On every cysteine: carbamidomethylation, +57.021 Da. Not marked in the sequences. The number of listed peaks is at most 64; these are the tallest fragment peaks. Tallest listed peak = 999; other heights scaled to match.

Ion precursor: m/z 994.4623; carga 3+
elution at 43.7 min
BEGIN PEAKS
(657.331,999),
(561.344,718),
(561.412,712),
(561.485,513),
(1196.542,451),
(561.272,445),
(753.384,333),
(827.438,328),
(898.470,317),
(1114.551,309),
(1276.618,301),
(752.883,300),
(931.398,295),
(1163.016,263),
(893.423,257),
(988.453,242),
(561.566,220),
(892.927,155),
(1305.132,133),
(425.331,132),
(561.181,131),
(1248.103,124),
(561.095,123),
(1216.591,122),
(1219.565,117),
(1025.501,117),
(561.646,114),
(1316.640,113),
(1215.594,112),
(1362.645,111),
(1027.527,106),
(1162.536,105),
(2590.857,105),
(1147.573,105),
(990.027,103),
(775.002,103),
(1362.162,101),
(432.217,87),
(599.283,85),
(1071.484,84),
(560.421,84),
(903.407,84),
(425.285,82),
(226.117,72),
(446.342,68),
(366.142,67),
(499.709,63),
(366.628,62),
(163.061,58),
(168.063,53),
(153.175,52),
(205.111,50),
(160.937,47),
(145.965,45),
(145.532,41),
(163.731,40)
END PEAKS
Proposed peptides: {"GGSGGGGGGGSSRPPAPQEN(deam)TTSEAGLPQGEAR": "50%", "GGSGGGGGGGSSRPPAPQ(deam)ENTTSEAGLPQGEAR": "25%", "GGSGGGGGGGSSRPPAPQENTTSEAGLPQGEAR with an M+1 precursor": "15%"}
Protein: RNA-binding protein Raly (RALY, Q9UKM9)
Species: Homo sapiens
Neutral mass: 2980.365 Da
Annotated peaks under the best match:
- y4, 432.217
- y6, 657.331
- y8, 827.438
- y9, 898.470
- y10, 1027.527
- y11, 1114.551
- y12, 1215.594
- y13, 1316.640
- y17^2, 893.423
- y22^2, 1147.573
- y24^2, 1219.565
- y25^2, 1248.103
- y26^2, 1276.618
- y27^2, 1305.132
- b13, 931.398
- b16, 1196.542
- b27^2, 1163.016
- y7-NH3, 753.384
- a13, 903.407
- precursor-H2O^3, 988.453
- int. PQ, 226.117
- y12 iso1, 1216.591

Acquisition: Organism of origin: Homo sapiens. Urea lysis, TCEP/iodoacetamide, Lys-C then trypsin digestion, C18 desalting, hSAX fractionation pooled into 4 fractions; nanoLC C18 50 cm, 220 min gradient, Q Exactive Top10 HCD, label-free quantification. Experimental condition: strain: NB4; material: cells; medium: RPMI-1640; method: label-free nanoLC-MS/MS, Q Exactive, Top10 HCD. Fragmentation used: HCD.